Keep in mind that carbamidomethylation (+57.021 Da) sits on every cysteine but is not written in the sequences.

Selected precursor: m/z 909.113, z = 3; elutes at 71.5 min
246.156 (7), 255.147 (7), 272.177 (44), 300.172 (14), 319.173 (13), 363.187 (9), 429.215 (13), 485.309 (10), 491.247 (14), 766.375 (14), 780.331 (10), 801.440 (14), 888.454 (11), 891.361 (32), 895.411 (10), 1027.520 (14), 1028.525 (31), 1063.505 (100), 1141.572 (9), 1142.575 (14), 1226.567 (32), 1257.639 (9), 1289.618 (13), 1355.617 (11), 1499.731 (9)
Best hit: LMKGQGCIIGAGALEYPAEFQGASEK
Chance of being right: 90%
Molecular formula: C119H189N31O38S2
Calculated monoisotopic mass: 2724.3251 Da
Explained intensity: 45%
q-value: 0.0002
Measured neutral mass: 2724.317 Da
Residues the ladder does not order: L1-I8, I9-A13, P17-A18, F20-Q21, G22-A23, S24-K26
Fragment assignments:
y10: 1063.51
y11: 1226.57
y5: 491.25
y7: 766.38
b8: 888.45
y12: 1355.62
y8: 895.41
y3: 363.19
b13: 1257.64

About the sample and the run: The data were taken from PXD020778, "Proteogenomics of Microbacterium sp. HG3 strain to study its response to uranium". The sample originates from Microbacterium sp. Proteins were cut into peptides with trypsin. MS/MS acquired on Q Exactive HF.